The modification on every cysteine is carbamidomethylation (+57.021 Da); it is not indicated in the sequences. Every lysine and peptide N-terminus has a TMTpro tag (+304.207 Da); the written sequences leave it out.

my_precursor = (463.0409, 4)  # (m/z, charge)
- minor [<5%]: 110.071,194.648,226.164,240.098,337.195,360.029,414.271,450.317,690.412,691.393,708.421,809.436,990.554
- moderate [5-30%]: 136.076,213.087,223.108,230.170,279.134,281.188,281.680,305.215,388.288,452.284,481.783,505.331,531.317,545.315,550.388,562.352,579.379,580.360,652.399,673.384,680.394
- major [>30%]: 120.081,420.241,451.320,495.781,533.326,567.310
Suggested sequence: LRAESEVPIVK
Certainty: 80%
Other contenders: another sequence or form (20%)
Neutral mass: 1848.134 Da
Peak identities: y1(2+) = 226.164, intact tag = 305.215, y1 = 451.320, b6(2+) = 495.781, b7(2+) = 545.315, y2 = 550.388, b6 = 990.554

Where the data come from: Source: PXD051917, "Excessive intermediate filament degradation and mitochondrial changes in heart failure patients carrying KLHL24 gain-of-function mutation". Material from Homo sapiens was analysed. Digestion of the proteins employed trypsin. Instrument: Orbitrap Exploris 480, HCD.